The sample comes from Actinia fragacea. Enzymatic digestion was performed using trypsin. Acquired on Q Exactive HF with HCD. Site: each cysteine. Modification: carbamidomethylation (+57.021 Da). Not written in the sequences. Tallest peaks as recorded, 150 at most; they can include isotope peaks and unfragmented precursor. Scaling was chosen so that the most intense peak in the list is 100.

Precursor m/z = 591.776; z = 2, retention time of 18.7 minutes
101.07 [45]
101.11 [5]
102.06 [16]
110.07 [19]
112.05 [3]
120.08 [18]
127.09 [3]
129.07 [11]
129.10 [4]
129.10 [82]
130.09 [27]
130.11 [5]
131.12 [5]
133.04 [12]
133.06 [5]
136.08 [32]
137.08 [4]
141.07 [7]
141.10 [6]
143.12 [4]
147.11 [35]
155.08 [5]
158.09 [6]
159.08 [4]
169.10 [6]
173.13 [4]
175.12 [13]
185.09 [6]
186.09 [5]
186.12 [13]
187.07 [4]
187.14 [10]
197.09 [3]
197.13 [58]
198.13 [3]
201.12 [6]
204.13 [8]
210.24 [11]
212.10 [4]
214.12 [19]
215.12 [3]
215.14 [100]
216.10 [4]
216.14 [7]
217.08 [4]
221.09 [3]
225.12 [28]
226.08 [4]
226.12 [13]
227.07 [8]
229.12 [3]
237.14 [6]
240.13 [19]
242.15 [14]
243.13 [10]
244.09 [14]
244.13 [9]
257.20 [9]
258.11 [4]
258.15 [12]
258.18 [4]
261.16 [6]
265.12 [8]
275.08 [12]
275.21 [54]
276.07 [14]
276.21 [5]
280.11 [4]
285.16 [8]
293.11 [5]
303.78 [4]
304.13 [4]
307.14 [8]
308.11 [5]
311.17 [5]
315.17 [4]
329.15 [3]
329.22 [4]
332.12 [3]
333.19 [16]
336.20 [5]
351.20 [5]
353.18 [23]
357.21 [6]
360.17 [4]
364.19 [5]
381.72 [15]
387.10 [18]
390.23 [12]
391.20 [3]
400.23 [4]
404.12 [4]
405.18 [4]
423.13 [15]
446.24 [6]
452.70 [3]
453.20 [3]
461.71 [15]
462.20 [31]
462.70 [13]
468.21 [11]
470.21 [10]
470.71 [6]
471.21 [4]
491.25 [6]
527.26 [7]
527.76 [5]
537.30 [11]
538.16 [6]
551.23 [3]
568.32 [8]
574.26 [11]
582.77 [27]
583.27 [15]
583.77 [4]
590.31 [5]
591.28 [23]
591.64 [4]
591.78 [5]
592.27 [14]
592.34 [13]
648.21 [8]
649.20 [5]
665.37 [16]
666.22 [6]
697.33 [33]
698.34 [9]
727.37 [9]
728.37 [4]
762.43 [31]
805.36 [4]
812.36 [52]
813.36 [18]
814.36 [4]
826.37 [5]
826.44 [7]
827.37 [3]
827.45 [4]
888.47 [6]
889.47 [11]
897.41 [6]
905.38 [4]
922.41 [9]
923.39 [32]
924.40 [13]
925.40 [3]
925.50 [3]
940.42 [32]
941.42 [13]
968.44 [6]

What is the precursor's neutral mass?
1181.537 Da, where the mass equals 2 times (m/z − 1.00728).

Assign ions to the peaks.
147.11 y1; 275.21 y2; 390.23 y3; 537.30 y4; 697.33 y5; 812.36 y6; 940.42 y7; 527.26 y8^2+; 243.13 b2; 129.10 y1-H2O; 130.09 y1-NH3; 257.20 y2-H2O; 258.18 y2-NH3; 922.41 y7-H2O; 923.39 y7-NH3; 461.71 y7-H2O^2+; 462.20 y7-NH3^2+; 225.12 b2-H2O; 353.18 b3-H2O; 468.21 b4-H2O; 102.06 a1; 215.14 a2; 582.77 prec-H2O^2+; 591.78 prec^2+; 216.10 internal QD-CO; 242.15 internal LQ; 244.09 internal QD; 244.13 internal DK; 276.07 internal DC; 280.11 internal CF-CO; 308.11 internal CF; 391.20 internal FDK; 404.12 internal QDC; 423.13 internal DCF; 538.16 internal DCFD; 551.23 internal CFDK; 101.07 imm(Q); 101.11 imm(K); 120.08 imm(F); 133.04 imm(C(cam)); 130.11 y1-H2O isotope; 216.14 a2 isotope; 276.21 y2 isotope; 462.70 y7-NH3^2+ isotope; 527.76 y8^2+ isotope; 583.27 prec-H2O^2+ isotope; 583.77 prec-H2O^2+ 2nd isotope; 698.34 y5 isotope; 813.36 y6 isotope; 814.36 y6 2nd isotope; 924.40 y7-NH3 isotope; 925.40 y7-NH3 2nd isotope; 941.42 y7 isotope

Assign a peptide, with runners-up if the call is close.
ELQDCFDKK 0.99

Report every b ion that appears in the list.
b2.

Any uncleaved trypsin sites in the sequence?
After K8; 1 in total.